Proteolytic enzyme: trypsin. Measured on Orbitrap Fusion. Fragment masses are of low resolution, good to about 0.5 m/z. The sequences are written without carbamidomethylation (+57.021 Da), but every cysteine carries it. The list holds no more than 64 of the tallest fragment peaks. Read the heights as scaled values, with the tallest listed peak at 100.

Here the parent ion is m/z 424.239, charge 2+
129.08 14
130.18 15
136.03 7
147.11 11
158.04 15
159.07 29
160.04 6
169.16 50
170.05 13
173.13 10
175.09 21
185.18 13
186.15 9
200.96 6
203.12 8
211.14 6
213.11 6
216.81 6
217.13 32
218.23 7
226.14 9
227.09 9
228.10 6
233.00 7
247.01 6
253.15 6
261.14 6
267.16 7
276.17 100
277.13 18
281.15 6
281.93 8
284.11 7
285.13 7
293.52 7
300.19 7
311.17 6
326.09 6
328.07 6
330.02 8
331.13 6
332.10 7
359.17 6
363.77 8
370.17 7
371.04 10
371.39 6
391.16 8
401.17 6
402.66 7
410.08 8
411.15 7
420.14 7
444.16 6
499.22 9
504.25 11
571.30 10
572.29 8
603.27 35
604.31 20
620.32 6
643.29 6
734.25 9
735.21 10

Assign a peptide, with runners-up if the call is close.
LMVIDTR
Probability: 0.99

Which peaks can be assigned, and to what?
y1 +R = 175.09, y2 +T = 276.17, y3 +D = 391.16, y4 +I = 504.25, y5 +V = 603.27, y6 +M = 734.25, y1-NH3 = 158.04, b3-H2O = 326.09, a2 = 217.13